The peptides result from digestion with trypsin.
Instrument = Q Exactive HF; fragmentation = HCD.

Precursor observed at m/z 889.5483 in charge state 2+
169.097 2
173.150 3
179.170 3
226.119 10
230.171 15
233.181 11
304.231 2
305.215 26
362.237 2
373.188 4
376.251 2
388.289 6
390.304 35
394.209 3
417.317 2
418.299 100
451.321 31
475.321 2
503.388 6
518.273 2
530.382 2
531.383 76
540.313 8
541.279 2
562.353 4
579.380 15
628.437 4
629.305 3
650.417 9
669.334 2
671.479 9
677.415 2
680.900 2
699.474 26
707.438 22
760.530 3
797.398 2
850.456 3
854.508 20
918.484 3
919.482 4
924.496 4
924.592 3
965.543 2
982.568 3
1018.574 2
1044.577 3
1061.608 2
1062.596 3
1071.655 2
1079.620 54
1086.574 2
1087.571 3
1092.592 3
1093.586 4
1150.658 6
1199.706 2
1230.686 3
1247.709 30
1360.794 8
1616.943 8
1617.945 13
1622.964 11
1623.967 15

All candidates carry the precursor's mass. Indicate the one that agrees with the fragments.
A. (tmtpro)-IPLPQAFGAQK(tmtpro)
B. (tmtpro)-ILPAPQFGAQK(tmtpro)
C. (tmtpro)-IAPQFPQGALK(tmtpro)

B fits best.

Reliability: 99%
Annotated peaks:
169.097,int PA
226.119,int PQ
305.215,intact tag
373.188,int PQF
390.304,a1
394.209,int PAPQ
418.299,b1
451.321,y1
503.388,a2
531.383,b2
540.313,y7 2+
541.279,int PAPQF
562.353,y2-NH3
579.380,y2
628.437,b3
629.305,int PQFGAQ
650.417,y3
671.479,a4
680.900,y10 2+
699.474,b4
707.438,y4
854.508,y5
924.592,b6
965.543,y6-NH3
982.568,y6
1062.596,y7-NH3
1071.655,b7
1079.620,y7
1150.658,y8
1199.706,b9
1230.686,y9-NH3
1247.709,y9
1360.794,y10